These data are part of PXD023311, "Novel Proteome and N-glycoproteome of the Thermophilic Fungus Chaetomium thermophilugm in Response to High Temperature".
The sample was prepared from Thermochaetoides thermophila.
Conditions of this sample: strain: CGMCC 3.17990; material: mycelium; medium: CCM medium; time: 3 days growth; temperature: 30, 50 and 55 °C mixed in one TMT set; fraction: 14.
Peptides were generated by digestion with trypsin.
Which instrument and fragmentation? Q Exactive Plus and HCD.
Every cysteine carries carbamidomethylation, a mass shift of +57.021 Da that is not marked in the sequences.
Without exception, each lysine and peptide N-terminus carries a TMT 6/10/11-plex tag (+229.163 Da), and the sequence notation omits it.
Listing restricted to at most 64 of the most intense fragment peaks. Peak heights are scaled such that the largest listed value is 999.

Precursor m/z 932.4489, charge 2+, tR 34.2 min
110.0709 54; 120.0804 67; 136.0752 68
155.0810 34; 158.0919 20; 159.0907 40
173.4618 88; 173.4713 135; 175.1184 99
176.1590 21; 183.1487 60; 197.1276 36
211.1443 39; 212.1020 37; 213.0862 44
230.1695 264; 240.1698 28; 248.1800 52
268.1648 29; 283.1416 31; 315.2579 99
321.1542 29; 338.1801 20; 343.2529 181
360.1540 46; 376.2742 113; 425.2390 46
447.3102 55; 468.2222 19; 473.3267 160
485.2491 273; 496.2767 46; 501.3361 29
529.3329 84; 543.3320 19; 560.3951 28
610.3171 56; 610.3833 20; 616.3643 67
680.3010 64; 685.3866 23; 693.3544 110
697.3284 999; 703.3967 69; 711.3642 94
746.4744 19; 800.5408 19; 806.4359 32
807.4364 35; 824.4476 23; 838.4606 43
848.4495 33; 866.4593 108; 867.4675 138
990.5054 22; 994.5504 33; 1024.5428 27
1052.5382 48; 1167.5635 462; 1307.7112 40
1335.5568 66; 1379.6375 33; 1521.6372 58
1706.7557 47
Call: LWSSYWDPDFYR
Estimated probability: 0.99
Modifications: only the fixed ones
Elemental formula: C88[13C]4H119N18[15N]O23
Monoisotopic mass: 1862.8831 Da
Precursor mass error: +0.1 ppm
Backbone bonds with an ion: 10 of 11
Protein: Serine-threonine rich protein (CTHT_0037230, G0S7W5)
Species: Chaetomium thermophilum
Precursor neutral mass: 1862.883 Da
Residues whose order the peaks leave open: P8-D9
Assigned peaks: 120.0804 imm F, 136.0752 imm Y, 158.0919 y1-17, 159.0907 imm W, 175.1184 y1, 213.0862 internal-DP, 230.1695 cleaved tag, 315.2579 a1, 321.1542 y2-17, 338.1801 y2, 343.2529 b1, 360.1540 internal-PDF, 468.2222 y3-17, 485.2491 y3, 501.3361 a2, 529.3329 b2, 616.3643 b3, 680.3010 y5-17, 685.3866 b4-18, 697.3284 y5, 703.3967 b4, 838.4606 a5, 848.4495 b5-18, 866.4593 b5, 1024.5428 a6, 1052.5382 b6, 1167.5635 b7, 1335.5568 y10, 1379.6375 b9, 1521.6372 y11